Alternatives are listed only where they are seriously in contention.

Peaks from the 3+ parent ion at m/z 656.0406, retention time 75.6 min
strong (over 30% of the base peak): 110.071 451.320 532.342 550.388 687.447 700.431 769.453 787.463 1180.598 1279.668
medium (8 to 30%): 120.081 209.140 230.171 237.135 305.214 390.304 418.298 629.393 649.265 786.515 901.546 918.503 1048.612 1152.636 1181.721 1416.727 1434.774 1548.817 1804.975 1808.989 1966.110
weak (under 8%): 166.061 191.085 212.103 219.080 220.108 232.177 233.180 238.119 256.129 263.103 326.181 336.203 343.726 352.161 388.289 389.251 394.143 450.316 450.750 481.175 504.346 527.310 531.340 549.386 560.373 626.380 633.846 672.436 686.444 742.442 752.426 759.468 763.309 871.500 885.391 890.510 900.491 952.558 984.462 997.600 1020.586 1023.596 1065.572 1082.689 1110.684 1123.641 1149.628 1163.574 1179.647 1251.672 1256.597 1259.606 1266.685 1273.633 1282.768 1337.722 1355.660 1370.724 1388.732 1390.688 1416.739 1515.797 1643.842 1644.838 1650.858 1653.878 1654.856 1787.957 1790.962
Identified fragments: 451.320 y1 +K(tmtpro), 550.388 y2 +V, 687.447 y3 +H, 786.515 y4 +V, 901.546 y5 +D, 1048.612 y6 +F, 1179.647 y7 +M, 1266.685 y8 +S, 633.846 y8 2+, 1337.722 y9 +A, 1434.774 y10 +P, 1548.817 y11 +N, 418.298 b1 +(tmtpro)-I, 532.342 b2 +N, 629.393 b3 +P, 700.431 b4 +A, 787.463 b5 +S, 918.503 b6 +M, 1065.572 b7 +F, 1180.598 b8 +D, 1279.668 b9 +V, 1416.727 b10 +H, 1515.797 b11 +V, 769.453 b5-H2O, 900.491 b6-H2O, 1163.574 b8-NH3, 390.304 a1, 504.346 a2, 672.436 a4, 759.468 a5, 890.510 a6, 1251.672 a9, 1388.732 a10, 1966.110 precursor, 191.085 internal SM-CO, 209.140 internal VH-CO, 212.103 internal NP, 219.080 internal SM, 237.135 internal VH, 238.119 internal PAS-H2O, 256.129 internal PAS, 263.103 internal FD, 336.203 internal VHV, 352.161 internal DVH, 394.143 internal MFD, 481.175 internal SMFD, 649.265 internal PASMFD, 110.071 H immonium, 120.081 F immonium, 305.214 intact tag
Sequence: (tmtpro)-INPASMFDVHVK(tmtpro) (confidence 0.99)
Mods: a TMTpro tag on the N-terminus and a TMTpro tag on K12
Formula: C77[13C]14H146N18[15N]4O23S
Theoretical neutral mass: 1965.1003 Da
Error: -0.2 ppm
Intensity explained: 81%
Protein match: Alpha-1,4 glucan phosphorylase (Pygb, G3V6Y6)
Species: Rattus norvegicus
Observed mass: 1965.100 Da
Stretches of unproven order: none

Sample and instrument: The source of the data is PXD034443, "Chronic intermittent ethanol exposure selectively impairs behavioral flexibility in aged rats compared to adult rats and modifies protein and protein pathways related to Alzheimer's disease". The sample derives from Rattus norvegicus. Experimental condition: material: hippocampus; time: aged (70 weeks old at start); tmt mix: ethanol gavage and water gavage rats; fraction: 15. For digestion, trypsin was used. Acquisition instrument: Q Exactive HF.